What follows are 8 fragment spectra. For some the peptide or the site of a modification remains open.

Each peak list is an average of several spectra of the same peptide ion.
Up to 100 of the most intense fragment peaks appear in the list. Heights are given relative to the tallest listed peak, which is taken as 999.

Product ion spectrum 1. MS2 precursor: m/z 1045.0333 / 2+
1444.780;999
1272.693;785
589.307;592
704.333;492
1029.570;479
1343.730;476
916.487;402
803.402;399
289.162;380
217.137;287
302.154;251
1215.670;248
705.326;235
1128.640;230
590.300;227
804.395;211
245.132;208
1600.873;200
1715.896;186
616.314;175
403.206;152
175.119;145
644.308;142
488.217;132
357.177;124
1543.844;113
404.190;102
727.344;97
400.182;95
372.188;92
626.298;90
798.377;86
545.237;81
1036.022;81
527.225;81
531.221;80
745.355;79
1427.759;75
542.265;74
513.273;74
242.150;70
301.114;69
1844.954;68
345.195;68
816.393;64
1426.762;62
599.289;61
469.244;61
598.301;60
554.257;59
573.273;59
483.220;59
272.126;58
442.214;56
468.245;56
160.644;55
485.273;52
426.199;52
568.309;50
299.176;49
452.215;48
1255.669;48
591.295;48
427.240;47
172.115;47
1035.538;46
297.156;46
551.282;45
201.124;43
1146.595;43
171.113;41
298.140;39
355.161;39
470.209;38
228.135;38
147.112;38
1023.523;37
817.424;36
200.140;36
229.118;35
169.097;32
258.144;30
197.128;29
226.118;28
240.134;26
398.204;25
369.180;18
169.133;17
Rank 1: MLGADGVTAGSVLLVDSVN[Deamidated]NR - 98%
Annotated peaks: y1 at 175.12; a2 at 217.14; int(GVT-H2O) at 240.13; int(LGA) at 242.15; b2 at 245.13; int(GVT) at 258.14; int(DGV) at 272.13; y2 at 289.16; int(GADG) at 301.11; b3 at 302.15; int(LGAD) at 357.18; y3 at 404.19; b5-H2O at 470.21; b5 at 488.22; b6-H2O at 527.23; b6 at 545.24; a7 at 616.31; b7-H2O at 626.30; b7 at 644.31; b8-H2O at 727.34; b8 at 745.36; b9-H2O at 798.38; b9 at 816.39; p-H2O²⁺ at 1036.02; y12-H2O at 1255.67; y14-H2O at 1427.76

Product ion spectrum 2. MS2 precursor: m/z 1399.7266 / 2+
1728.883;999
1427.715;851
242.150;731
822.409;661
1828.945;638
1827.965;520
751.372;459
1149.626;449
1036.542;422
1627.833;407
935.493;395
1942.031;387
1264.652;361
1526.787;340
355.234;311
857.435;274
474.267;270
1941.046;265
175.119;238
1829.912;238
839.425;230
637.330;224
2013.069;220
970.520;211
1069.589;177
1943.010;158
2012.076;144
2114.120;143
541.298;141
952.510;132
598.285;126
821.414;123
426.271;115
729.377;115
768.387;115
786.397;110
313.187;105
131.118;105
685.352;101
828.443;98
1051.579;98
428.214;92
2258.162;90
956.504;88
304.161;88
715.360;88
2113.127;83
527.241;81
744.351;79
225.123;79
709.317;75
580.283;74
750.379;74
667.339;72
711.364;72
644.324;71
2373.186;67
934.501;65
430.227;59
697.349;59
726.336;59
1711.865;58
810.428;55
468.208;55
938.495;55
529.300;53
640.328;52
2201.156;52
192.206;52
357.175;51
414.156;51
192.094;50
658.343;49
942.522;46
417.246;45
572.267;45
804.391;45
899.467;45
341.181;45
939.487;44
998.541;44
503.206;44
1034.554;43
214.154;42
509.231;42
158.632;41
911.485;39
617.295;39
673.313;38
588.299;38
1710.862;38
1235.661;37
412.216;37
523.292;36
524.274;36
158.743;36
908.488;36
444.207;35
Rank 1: LQLADGSTALVTTVYDLTLAN[Deamidated]YGLER - 99%
Annotated peaks: y1 at 175.12; a2 at 214.15; b2-NH3 at 225.12; b2 at 242.15; y2 at 304.16; int(QLA) at 313.19; b3 at 355.23; int(LADG) at 357.18; y3 at 417.25; b4 at 426.27; int(QLAD) at 428.21; y4 at 474.27; b5-H2O at 523.29; b5-NH3 at 524.27; b5 at 541.30; y5 at 637.33; b7-H2O at 667.34; b7 at 685.35; b8-H2O at 768.39; b8 at 786.40; b9-H2O at 839.43; b9 at 857.44; a10 at 942.52; b10-H2O at 952.51; b10 at 970.52; b11-H2O at 1051.58; b11 at 1069.59; y15-H2O at 1711.87; y16 at 1828.95; y17 at 1942.03; y17+i at 1943.01; y18 at 2013.07; y19 at 2114.12; y21 at 2258.16; y22 at 2373.19

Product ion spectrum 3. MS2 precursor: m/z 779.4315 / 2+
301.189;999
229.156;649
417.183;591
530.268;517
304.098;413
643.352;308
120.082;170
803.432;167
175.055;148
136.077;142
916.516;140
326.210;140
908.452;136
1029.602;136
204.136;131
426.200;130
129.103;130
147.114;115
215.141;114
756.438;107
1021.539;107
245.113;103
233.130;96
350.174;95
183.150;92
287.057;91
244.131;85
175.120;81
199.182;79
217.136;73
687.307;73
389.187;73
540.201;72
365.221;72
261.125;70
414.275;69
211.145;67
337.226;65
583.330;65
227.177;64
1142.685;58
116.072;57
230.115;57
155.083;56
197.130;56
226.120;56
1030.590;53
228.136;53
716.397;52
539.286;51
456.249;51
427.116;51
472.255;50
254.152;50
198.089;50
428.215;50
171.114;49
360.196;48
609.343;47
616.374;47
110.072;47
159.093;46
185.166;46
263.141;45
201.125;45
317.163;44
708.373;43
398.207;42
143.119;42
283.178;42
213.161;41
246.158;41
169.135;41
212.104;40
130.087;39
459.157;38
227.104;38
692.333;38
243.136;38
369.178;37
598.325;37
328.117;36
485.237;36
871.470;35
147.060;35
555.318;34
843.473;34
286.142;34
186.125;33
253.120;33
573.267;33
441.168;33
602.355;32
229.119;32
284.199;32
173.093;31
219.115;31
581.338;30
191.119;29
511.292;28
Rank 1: [Acetyl]-MELLLLSNSTLPGK - 99%
Annotated peaks: y1-H2O at 129.10; y1-NH3 at 130.09; y1 at 147.11; y2-H2O at 186.13; y2 at 204.14; y3-H2O at 283.18; y3 at 301.19; y4 at 414.28; y6 at 602.36; y7 at 716.40; y8 at 803.43; y9 at 916.52; y10 at 1029.60; y10+i at 1030.59; y11 at 1142.69

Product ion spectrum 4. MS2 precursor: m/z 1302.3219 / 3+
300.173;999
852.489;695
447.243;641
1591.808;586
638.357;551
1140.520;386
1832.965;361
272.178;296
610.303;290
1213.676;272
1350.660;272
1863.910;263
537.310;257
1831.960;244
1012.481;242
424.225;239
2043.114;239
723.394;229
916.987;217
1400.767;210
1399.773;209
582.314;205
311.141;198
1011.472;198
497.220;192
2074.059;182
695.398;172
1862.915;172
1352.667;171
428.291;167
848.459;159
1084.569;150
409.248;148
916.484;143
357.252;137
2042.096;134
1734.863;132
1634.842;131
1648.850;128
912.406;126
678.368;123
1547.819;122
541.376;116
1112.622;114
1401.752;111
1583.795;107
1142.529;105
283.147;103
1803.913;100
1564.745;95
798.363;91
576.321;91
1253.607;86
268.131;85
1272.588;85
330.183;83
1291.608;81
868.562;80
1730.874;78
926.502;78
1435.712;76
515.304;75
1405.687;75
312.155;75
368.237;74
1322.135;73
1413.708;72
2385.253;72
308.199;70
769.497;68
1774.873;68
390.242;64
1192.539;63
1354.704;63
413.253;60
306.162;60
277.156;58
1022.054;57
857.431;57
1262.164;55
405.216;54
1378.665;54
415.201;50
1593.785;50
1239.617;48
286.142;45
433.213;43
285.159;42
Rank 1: LWFYLPVDYWHN[Deamidated]VEPLPTSFWTEDVEVIALPK - 99%
Annotated peaks: int(PTS-H2O) at 268.13; a2 at 272.18; int(PTS) at 286.14; b2 at 300.17; int(PLP) at 308.20; int(PVD) at 312.16; y3 at 357.25; int(PLPT) at 409.25; int(FYL) at 424.23; y4 at 428.29; int(PTSF) at 433.21; b3 at 447.24; int(WFY) at 497.22; y5 at 541.38; a4 at 582.31; b4 at 610.30; a5 at 695.40; b5 at 723.39; y7 at 769.50; int(PVDYWH) at 798.36; y8 at 868.56; y16²⁺ at 916.48; y16²⁺+i at 916.99; y10 at 1112.62; y11 at 1213.68; b20²⁺ at 1253.61; y23²⁺ at 1354.70; y12 at 1399.77; y12+i at 1400.77; y12+2i at 1401.75; y27²⁺ at 1591.81; b28-NH3²⁺ at 1730.87; b13 at 1734.86; b29²⁺ at 1774.87; y16 at 1831.96; y16+i at 1832.97; b14 at 1863.91; y18 at 2042.10; y18+i at 2043.11; b16 at 2074.06; y21 at 2385.25

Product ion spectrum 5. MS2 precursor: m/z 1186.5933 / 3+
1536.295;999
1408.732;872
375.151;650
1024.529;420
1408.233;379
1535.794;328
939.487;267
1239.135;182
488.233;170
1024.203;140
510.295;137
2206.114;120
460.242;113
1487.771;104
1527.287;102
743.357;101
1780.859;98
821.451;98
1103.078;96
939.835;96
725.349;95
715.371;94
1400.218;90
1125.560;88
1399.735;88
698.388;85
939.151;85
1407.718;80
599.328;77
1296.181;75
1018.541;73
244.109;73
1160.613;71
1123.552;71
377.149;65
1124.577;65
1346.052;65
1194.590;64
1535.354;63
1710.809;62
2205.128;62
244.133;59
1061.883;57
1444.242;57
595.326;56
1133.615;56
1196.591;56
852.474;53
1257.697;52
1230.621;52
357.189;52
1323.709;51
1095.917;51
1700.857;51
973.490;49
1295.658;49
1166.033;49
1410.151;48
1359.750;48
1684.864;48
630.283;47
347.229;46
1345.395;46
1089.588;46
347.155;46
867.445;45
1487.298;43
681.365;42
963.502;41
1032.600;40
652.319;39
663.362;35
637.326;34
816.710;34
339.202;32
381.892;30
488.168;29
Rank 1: MGWLPSAPQLGTNPLTIAGEAEKAGMN[Deamidated]PVDYTVK - 80%; else MGWLPSAPQLGTN[Deamidated]PLTIAGEAEKAGMNPVDYTVK - 5%
Positional isomers that this scan does not fully resolve.
Annotated peaks (best match): int(GW) at 244.11; int(PQL) at 339.20; a3 at 347.16; y3 at 347.23; b3 at 375.15; y8-NH3²⁺ at 460.24; b4 at 488.23; y4 at 510.30; a7 at 715.37; b7-H2O at 725.35; b7 at 743.36; y7 at 821.45; y31³⁺ at 1061.88; y21²⁺ at 1103.08; y10 at 1124.58; y24-NH3²⁺ at 1230.62; y24²⁺ at 1239.14; y25²⁺ at 1295.66; y25²⁺+i at 1296.18; y12 at 1323.71; y26²⁺ at 1359.75; y27-NH3²⁺ at 1399.74; y27-NH3²⁺+i at 1400.22; y27²⁺ at 1408.23; b28-H2O²⁺ at 1408.73; y29²⁺ at 1487.30; y30-NH3²⁺ at 1527.29; y30²⁺ at 1535.79; y30²⁺+i at 1536.30; y17 at 1780.86; y21 at 2205.13; y21+i at 2206.11

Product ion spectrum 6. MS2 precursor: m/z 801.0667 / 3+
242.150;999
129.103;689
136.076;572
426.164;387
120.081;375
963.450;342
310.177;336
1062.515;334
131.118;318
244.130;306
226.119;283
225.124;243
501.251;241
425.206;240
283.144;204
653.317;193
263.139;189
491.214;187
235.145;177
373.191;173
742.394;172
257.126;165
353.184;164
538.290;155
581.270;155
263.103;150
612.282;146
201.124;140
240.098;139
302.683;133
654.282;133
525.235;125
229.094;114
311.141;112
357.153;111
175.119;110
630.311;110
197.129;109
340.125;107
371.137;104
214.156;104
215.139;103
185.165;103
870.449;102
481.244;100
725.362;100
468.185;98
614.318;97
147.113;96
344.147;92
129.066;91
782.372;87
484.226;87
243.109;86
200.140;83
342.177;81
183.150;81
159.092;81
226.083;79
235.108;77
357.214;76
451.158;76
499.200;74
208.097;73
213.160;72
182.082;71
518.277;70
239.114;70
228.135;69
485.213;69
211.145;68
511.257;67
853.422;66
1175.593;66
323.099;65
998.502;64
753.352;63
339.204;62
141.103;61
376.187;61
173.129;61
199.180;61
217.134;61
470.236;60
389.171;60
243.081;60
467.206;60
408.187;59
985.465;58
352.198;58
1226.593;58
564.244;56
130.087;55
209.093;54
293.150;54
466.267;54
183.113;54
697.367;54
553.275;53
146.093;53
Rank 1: LQMQQLQQNNIVYFDLDKY - 99%
Annotated peaks: imm F at 120.08; imm Y at 136.08; y1 at 182.08; a2 at 214.16; b2-NH3 at 225.12; b2 at 242.15; y2-NH3 at 293.15; y2 at 310.18; int(NNI) at 342.18; int(DLD) at 344.15; int(QNN) at 357.15; int(LDK) at 357.21; b3 at 373.19; int(FDL) at 376.19; y3 at 425.21; int(YFD) at 426.16; int(QNNI) at 470.24; b4-NH3 at 484.23; int(QQNN) at 485.21; int(FDLD) at 491.21; b4 at 501.25; int(VYFD) at 525.24; y4 at 538.29; b5-NH3 at 612.28; y5 at 653.32; b6-NH3 at 725.36; b6 at 742.39; y6-H2O at 782.37; b7-NH3 at 853.42; b7 at 870.45; y7 at 963.45; b8 at 998.50; y8 at 1062.52; y9 at 1175.59; b10 at 1226.59

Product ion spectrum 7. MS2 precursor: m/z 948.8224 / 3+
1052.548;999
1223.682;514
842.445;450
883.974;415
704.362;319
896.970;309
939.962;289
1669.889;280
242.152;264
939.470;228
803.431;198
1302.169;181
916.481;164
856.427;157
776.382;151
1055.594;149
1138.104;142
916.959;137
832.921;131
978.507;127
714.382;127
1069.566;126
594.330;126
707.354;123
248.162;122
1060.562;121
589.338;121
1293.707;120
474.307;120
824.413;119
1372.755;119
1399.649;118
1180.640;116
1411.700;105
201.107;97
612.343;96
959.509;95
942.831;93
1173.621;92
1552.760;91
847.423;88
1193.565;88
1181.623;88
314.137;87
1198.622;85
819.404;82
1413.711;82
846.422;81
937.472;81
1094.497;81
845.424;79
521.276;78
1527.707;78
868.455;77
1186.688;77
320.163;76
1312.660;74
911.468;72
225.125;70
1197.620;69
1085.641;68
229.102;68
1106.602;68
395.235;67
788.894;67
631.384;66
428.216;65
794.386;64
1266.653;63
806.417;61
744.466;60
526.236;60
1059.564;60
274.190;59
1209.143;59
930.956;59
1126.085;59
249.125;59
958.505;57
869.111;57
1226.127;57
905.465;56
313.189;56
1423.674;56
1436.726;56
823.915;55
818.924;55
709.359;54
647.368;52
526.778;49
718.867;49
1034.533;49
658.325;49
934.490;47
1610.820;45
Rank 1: LQADAAHSALKQSDDLKPVFDQAFTK - 99%
Annotated peaks: b2-NH3 at 225.13; b2 at 242.15; y2 at 248.16; int(FT) at 249.13; b3 at 313.19; int(AFT) at 320.16; y3 at 395.24; b4 at 428.22; y9²⁺ at 526.78; y5 at 594.33; y11²⁺ at 647.37; int(PVFDQA) at 658.33; b7 at 707.35; y6 at 709.36; b14²⁺ at 718.87; b15²⁺ at 776.38; b8 at 794.39; b16-H2O²⁺ at 823.92; b16-NH3²⁺ at 824.41; b16²⁺ at 832.92; y7 at 856.43; y24³⁺ at 868.46; b17²⁺ at 896.97; p-H2O³⁺ at 942.83; b10 at 978.51; y9-H2O at 1034.53; y9 at 1052.55; b20-H2O²⁺ at 1059.56; y19-H2O²⁺ at 1060.56; y19²⁺ at 1069.57; b11 at 1106.60; b21²⁺ at 1126.09; y20²⁺ at 1138.10; y21²⁺ at 1173.62; y10 at 1180.64; y22²⁺ at 1209.14; y23²⁺ at 1266.65; y24²⁺ at 1302.17; b14 at 1436.73; y14 at 1610.82

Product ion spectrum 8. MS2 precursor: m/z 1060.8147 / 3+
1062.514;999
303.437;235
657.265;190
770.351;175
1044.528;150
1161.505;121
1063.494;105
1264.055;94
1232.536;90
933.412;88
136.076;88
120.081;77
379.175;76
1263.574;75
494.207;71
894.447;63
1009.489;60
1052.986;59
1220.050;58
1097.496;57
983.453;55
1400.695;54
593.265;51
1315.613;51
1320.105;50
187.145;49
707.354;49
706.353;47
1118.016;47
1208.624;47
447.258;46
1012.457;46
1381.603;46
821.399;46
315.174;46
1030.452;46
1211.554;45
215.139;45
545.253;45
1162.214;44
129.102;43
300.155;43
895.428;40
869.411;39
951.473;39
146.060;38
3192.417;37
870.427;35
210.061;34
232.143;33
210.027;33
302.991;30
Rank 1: LTNTDLSFGPFKEWYFAN[Deamidated]N[Deamidated]YIYDM[Oxidation]GR - 90%
Annotated peaks: imm F at 120.08; imm Y at 136.08; a2 at 187.15; b2 at 215.14; y2 at 232.14; y3-CH4SO at 315.17; y3 at 379.18; y4 at 494.21; b5 at 545.25; y5-CH4SO at 593.27; y5 at 657.27; y6-CH4SO at 706.35; y6 at 770.35; y7-CH4SO at 869.41; y7-CH4SO+i at 870.43; y7 at 933.41; b17²⁺ at 1009.49; y8-H2O at 1030.45

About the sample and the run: Sample organism: Escherichia coli. The fragmentation method was HCD.